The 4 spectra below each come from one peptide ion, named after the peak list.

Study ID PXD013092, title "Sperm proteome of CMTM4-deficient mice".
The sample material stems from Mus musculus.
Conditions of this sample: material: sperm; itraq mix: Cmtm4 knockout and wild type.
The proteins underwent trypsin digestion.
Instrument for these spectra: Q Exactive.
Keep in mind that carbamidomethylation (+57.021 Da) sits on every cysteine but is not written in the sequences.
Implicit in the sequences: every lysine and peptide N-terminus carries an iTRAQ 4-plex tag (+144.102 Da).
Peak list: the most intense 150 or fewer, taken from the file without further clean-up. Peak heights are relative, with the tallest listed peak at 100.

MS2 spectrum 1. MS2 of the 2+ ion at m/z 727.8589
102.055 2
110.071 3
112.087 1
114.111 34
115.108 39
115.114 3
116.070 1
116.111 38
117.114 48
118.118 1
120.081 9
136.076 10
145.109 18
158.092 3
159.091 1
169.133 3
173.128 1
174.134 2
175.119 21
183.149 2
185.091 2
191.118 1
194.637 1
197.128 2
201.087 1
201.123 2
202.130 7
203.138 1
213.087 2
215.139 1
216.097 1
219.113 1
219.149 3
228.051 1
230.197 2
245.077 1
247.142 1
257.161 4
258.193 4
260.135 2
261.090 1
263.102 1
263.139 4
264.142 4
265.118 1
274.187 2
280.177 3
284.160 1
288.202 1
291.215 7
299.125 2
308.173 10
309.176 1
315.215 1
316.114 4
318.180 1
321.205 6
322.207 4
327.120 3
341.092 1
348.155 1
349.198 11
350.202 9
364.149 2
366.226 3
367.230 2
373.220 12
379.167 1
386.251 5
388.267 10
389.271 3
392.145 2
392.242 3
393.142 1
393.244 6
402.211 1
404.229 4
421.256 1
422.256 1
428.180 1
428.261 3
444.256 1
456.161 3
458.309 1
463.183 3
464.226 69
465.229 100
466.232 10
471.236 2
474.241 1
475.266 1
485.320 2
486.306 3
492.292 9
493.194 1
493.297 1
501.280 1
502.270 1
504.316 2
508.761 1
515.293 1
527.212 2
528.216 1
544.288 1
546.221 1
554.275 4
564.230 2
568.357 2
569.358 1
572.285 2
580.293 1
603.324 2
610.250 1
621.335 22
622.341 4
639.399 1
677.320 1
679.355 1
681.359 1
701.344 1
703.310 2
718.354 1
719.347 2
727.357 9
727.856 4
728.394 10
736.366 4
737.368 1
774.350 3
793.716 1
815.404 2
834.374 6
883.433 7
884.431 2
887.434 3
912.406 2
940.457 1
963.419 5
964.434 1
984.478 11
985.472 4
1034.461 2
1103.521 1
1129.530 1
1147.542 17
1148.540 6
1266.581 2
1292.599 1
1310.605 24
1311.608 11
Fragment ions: y1 +R at 175.12 | y2 +V at 274.19 | y3 +F at 421.26 | y4 +A at 492.29 | y5 +E at 621.34 | y6 +D at 736.37 | y7 +F at 883.43 | y8 +T at 984.48 | y9 +Y at 1147.54 | b1 +Y at 308.17 | b2 +Y at 471.24 | b3 +T at 572.29 | b4 +F at 719.35 | b5 +D at 834.37 | b6 +E at 963.42 | b7 +A at 1034.46 | y1-NH3 at 158.09 | y2-NH3 at 257.16 | y3-NH3 at 404.23 | y4-NH3 at 475.27 | y5-H2O at 603.32 | y6-H2O at 718.35 | y9-H2O at 1129.53 | b3-H2O at 554.28 | b4-H2O at 701.34 | a1 at 280.18 | a3 at 544.29 | precursor(2+) at 727.86 | internal-DEA at 316.11 | internal-AFV at 318.18 | internal-EAF at 348.16 | internal-TFD at 364.15 | internal-FDE at 392.15 | internal-FDEA at 463.18 | internal-TFDE at 493.19 | internal-YTFD at 527.21 | imm. E at 102.06 | imm. R-NH3 at 112.09 | imm. F at 120.08 | imm. Y at 136.08 | tag ion at 145.11 | reporter ion at 114.11 | reporter ion at 115.11 | reporter ion at 115.11 | reporter ion at 116.11 | reporter ion at 117.11 | reporter ion M+1 at 118.12 | b1 M+1 at 309.18 | y4 M+1 at 493.30 | internal-YTFD M+1 at 528.22 | y5 M+1 at 622.34 | y6 M+1 at 737.37 | y7 M+1 at 884.43 | y9 M+1 at 1148.54
Call: YYTFDEAFVR
Probability correct: 99%
Alternatives: none
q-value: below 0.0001
Species: Mus musculus
Stretches of unproven order: none

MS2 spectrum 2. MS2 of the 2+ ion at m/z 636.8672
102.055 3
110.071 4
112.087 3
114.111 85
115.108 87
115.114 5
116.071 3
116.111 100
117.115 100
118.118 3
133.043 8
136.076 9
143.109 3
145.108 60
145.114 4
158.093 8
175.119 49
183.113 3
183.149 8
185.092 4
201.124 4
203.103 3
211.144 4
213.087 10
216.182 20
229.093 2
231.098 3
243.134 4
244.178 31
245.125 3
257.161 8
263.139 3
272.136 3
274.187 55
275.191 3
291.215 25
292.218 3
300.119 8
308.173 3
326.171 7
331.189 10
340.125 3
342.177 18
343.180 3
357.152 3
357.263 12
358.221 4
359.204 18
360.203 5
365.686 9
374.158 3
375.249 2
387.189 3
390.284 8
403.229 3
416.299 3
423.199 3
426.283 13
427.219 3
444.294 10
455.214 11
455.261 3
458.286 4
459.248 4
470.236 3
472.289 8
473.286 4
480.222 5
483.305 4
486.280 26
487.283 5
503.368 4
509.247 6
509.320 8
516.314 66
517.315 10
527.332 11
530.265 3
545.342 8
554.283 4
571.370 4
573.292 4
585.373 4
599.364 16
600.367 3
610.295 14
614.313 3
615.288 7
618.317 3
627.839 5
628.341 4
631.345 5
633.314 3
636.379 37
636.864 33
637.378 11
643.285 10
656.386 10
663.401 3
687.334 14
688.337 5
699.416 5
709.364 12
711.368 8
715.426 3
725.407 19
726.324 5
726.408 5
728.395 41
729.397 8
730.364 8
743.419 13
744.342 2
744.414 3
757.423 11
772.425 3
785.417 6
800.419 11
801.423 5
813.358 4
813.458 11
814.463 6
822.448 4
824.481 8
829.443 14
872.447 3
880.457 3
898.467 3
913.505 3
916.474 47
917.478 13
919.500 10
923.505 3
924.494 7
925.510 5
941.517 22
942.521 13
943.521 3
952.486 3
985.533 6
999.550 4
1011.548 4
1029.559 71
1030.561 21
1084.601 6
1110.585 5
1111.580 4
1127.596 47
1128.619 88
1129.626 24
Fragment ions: y1 +R at 175.12 | y2 +V at 274.19 | y3 +E at 403.23 | y4 +L at 516.31 | y5 +D at 631.35 | y6 +P at 728.40 | y7 +T at 829.44 | y8 +S at 916.47 | y9 +L at 1029.56 | b1 +V at 244.18 | b2 +L at 357.26 | b3 +S at 444.29 | b4 +T at 545.34 | b6 +PD at 757.42 | b8 +LE at 999.55 | y1-NH3 at 158.09 | y2-NH3 at 257.16 | y5-NH3 at 614.31 | y6-NH3 at 711.37 | y8-H2O at 898.47 | y9-H2O at 1011.55 | b3-H2O at 426.28 | b4-H2O at 527.33 | a1 at 216.18 | a3 at 416.30 | precursor(2+) at 636.86 | internal-LS-H2O at 183.11 | internal-PD-CO at 185.09 | internal-LS at 201.12 | internal-PD at 213.09 | internal-LE at 243.13 | internal-PDL at 326.17 | internal-TPDL at 427.22 | internal-PDLE at 455.21 | internal-PDLEV at 554.28 | imm. E at 102.06 | imm. R-NH3 at 112.09 | tag ion at 145.11 | reporter ion at 114.11 | reporter ion at 115.11 | reporter ion at 115.11 | reporter ion at 116.11 | reporter ion at 117.12 | reporter ion M+1 at 118.12 | y2 M+1 at 275.19 | y4 M+1 at 517.32 | y6 M+1 at 729.40 | y8 M+1 at 917.48 | y9 M+1 at 1030.56
Call: VLSTPDLEVR
Probability correct: 99%
Alternatives: none
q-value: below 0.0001
Species: Mus musculus
Stretches of unproven order: none

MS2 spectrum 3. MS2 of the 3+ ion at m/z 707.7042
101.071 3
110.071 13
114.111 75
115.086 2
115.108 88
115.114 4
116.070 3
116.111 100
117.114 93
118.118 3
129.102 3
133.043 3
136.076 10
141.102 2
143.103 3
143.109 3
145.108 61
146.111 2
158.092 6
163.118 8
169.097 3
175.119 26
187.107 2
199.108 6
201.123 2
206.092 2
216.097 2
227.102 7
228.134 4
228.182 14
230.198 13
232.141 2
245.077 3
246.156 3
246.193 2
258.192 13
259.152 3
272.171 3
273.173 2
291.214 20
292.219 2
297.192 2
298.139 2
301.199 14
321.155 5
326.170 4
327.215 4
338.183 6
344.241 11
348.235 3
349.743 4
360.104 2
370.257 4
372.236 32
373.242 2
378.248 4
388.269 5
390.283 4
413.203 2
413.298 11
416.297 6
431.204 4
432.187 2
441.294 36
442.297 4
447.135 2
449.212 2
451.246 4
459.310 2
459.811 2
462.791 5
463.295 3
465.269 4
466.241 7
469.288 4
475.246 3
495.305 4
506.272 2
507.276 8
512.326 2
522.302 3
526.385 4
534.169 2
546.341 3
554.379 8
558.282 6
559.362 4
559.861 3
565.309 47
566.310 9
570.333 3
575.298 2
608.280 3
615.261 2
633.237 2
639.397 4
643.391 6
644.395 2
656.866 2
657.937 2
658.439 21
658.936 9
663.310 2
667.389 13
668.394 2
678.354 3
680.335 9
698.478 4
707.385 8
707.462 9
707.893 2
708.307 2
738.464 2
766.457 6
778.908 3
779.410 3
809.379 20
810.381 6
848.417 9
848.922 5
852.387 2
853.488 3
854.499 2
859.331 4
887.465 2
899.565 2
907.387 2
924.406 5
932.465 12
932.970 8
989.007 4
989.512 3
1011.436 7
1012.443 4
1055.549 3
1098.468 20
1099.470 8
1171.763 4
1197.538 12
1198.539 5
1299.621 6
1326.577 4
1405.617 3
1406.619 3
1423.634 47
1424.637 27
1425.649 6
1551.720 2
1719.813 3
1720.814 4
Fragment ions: y1 +R at 175.12 | y2 +Y at 338.18 | y3 +Q at 466.24 | y4 +V at 565.31 | y5 +D at 680.34 | y6 +E at 809.38 | y7 +D at 924.41 | y8 +S at 1011.44 | y9 +S at 1098.47 | y10 +V at 1197.54 | y11 +E at 1326.58 | y12 +P at 1423.63 | y13(2+) +K at 848.42 | y15(2+) +PA at 932.47 | b1 +L at 258.19 | b4 +PAK at 698.48 | b4(2+) at 349.74 | b6(2+) +PE at 462.79 | b7(2+) +V at 512.33 | b10(2+) +SSD at 656.87 | b12(2+) +ED at 778.91 | y1-NH3 at 158.09 | y2-NH3 at 321.16 | y3-NH3 at 449.21 | y5-NH3 at 663.31 | y7-NH3 at 907.39 | y12-H2O at 1405.62 | y12-NH3 at 1406.62 | a1 at 230.20 | internal-PEV at 326.17 | internal-DED at 360.10 | internal-PEVS at 413.20 | internal-PAK at 441.29 | internal-SDED at 447.14 | internal-AKPE at 570.33 | internal-PEVSSD at 615.26 | internal-PAKPE at 667.39 | internal-PAKPEV at 766.46 | imm. Q at 101.07 | imm. Y at 136.08 | tag ion at 145.11 | reporter ion at 114.11 | reporter ion at 115.11 | reporter ion at 115.11 | reporter ion at 116.11 | reporter ion at 117.11 | reporter ion M+1 at 118.12 | tag ion M+1 at 146.11 | internal-PAK M+1 at 442.30 | b6(2+) M+1 at 463.30 | y4 M+1 at 566.31 | internal-PAKPE M+1 at 668.39 | b12(2+) M+1 at 779.41 | y6 M+1 at 810.38 | y13(2+) M+1 at 848.92 | y15(2+) M+1 at 932.97 | y8 M+1 at 1012.44 | y9 M+1 at 1099.47 | y10 M+1 at 1198.54 | y12 M+1 at 1424.64 | y12 M+2 at 1425.65
Call: LPAKPEVSSDEDVQYR
Probability correct: 99%
Alternatives: none
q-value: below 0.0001
Species: Mus musculus
Stretches of unproven order: P2-A3

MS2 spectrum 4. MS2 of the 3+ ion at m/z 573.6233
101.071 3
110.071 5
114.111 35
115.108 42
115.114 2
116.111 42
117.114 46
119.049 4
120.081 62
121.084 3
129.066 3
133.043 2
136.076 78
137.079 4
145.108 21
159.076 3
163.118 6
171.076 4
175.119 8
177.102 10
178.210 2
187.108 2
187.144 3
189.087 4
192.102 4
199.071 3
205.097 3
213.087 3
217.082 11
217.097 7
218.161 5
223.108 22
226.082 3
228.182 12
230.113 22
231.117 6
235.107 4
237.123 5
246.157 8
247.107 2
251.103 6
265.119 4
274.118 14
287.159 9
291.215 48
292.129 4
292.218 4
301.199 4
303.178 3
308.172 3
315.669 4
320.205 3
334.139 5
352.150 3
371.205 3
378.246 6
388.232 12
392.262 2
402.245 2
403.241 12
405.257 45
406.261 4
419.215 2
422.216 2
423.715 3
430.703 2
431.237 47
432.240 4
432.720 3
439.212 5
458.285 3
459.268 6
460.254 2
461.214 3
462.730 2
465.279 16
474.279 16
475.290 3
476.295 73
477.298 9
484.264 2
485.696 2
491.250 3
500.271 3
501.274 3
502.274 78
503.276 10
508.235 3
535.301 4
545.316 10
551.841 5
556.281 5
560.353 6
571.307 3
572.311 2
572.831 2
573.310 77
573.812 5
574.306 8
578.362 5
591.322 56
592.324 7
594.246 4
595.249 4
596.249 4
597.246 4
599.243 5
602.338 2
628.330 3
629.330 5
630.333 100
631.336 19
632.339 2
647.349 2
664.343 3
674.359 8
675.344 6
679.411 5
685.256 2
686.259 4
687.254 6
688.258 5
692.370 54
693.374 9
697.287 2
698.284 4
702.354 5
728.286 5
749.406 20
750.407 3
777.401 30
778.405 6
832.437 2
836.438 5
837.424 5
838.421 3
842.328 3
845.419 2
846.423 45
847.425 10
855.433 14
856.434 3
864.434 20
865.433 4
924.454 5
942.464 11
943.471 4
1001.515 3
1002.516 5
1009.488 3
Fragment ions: y1 +K at 291.22 | y2 +N at 405.26 | y3 +A at 476.30 | y4 +D at 591.32 | y5 +T at 692.37 | y6 +Y at 855.43 | y7 +S at 942.46 | b1 +T at 246.16 | b2 +G at 303.18 | b3 +Q at 431.24 | b4 +A at 502.27 | b6 +AG at 630.33 | b7 +F at 777.40 | b8 +S at 864.43 | y2-NH3 at 388.23 | y3-H2O at 458.29 | y3-NH3 at 459.27 | y4-H2O at 573.31 | y4-H2O(2+) at 287.16 | y5-H2O at 674.36 | y5-NH3 at 675.34 | y6-H2O at 837.42 | y6-H2O(2+) at 419.22 | y7-H2O at 924.45 | y7-H2O(2+) at 462.73 | b4-H2O at 484.26 | b5-NH3 at 556.28 | b8-H2O at 846.42 | b9-H2O at 1009.49 | a1 at 218.16 | a3 at 403.24 | a4 at 474.28 | a6 at 602.34 | a7 at 749.41 | a8 at 836.44 | internal-AG at 129.07 | internal-GF-CO at 177.10 | internal-TD-CO at 189.09 | internal-TD-H2O at 199.07 | internal-GF at 205.10 | internal-TD at 217.08 | internal-FS-H2O at 217.10 | internal-SY-CO at 223.11 | internal-FS at 235.11 | internal-YT-CO at 237.12 | internal-YT-H2O at 247.11 | internal-SY at 251.10 | internal-YT at 265.12 | internal-GFS-H2O at 274.12 | internal-GFS at 292.13 | internal-SYT-H2O at 334.14 | internal-SYT at 352.15 | imm. Q at 101.07 | imm. F at 120.08 | imm. Y at 136.08 | tag ion at 145.11 | reporter ion at 114.11 | reporter ion at 115.11 | reporter ion at 115.11 | reporter ion at 116.11 | reporter ion at 117.11 | imm. F M+1 at 121.08 | imm. Y M+1 at 137.08 | y1 M+1 at 292.22 | y2 M+1 at 406.26 | b3 M+1 at 432.24 | y3 M+1 at 477.30 | b4 M+1 at 503.28 | y4 M+1 at 592.32 | b6 M+1 at 631.34 | b6 M+2 at 632.34 | y5 M+1 at 693.37 | a7 M+1 at 750.41 | b7 M+1 at 778.41 | y6-H2O M+1 at 838.42 | b8-H2O M+1 at 847.43 | y6 M+1 at 856.43 | b8 M+1 at 865.43 | y7 M+1 at 943.47
Call: TGQAAGFSYTDANK
Probability correct: 99%
Alternatives: none
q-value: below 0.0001
Species: Mus musculus
Stretches of unproven order: A5-G6